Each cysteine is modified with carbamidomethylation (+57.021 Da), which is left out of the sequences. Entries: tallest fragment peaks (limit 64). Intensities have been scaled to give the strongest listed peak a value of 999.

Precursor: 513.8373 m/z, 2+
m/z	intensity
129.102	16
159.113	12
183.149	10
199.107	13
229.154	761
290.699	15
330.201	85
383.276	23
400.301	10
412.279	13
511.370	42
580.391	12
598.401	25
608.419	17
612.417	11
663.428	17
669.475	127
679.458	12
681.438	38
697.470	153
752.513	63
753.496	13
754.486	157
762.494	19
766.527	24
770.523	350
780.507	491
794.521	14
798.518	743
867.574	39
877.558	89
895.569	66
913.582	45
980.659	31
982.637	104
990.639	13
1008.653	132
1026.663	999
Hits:
- RLLKSVTPL [99%]
Modifications: none
Formula: C47H87N13O12
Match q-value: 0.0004
Source protein: SURP and G-patch domain-containing protein 2 (SUGP2, Q8IX01)
Location: 435-443
Fragment matches:
- TP internal, 199.107
- y2, 229.154
- b5-H2O++, 290.699
- y3, 330.201
- b3, 383.276
- b4, 511.370
- b5-H2O, 580.391
- b5, 598.401
- a6, 669.475
- b6-H2O, 679.458
- b6, 697.470
- a7, 770.523
- b7-H2O, 780.507
- b7, 798.518
- a8, 867.574
- b8-H2O, 877.558
- b8, 895.569
- precursor, 1026.663

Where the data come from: PMA-differentiated THP-1 cells infected with BCG-GFP; lysis, immunoprecipitation with W6/32 (HLA class I), acid elution, RP-HPLC cleanup into two pooled fractions (odd/even); nanoLC-MS/MS on Orbitrap Fusion Lumos, HCD, searched with no enzyme specificity. Sample details: organism: Homo sapiens infected with Mycobacterium bovis BCG; strain: THP-1; material: macrophage-like cells (PMA-differentiated); treatment: infection with BCG-GFP; extract: HLA class I-bound peptides (W6/32 immunoprecipitation); fraction: pooled odd HPLC fractions. There was no protease digestion in this experiment. MS used: Orbitrap Fusion Lumos.